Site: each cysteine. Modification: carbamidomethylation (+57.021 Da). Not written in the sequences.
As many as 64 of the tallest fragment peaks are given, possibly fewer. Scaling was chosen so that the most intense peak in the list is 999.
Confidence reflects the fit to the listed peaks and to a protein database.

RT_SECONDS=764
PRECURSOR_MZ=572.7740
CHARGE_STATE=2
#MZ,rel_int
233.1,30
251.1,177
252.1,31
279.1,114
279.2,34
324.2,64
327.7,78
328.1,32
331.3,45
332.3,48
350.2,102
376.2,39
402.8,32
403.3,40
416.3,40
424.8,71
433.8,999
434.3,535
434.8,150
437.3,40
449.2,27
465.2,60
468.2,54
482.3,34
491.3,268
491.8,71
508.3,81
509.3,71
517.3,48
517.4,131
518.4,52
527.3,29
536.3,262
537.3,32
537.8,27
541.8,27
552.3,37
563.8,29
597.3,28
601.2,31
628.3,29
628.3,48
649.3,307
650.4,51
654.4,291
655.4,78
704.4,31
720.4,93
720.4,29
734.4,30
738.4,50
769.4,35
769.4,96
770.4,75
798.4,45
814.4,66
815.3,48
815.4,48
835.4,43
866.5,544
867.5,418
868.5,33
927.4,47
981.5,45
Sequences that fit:
* YDPDHWIAK	99%
Mods: none; Theoretical neutral mass: 1143.5349 Da; Mass error: -1.3 ppm; Protein match: Glutathione hydrolase proenzyme (ECM38, Q05902); Species: Saccharomyces cerevisiae; Order not fixed by the main ion series: A8-K9
Identified fragments: 251.1 is a2; 279.1 is b2; 327.7 is y5++; 331.3 is y3; 433.8 is y7++; 491.3 is b4 or y8++; 517.4 is y4; 518.4 is y4 M+1; 628.3 is b5; 654.4 is y5; 655.4 is y5 M+1; 769.4 is y6; 814.4 is b6; 866.5 is y7; 927.4 is b7; 981.5 is y8

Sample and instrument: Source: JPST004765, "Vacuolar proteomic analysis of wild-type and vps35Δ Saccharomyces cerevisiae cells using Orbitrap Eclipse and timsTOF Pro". The sample derives from Saccharomyces cerevisiae. Experimental condition: strain: BY4741; material: isolated vacuoles; genotype: wild type; time: stationary phase. Proteins were cut into peptides with trypsin. Fragments were measured at unit resolution, so match them within 0.5 m/z.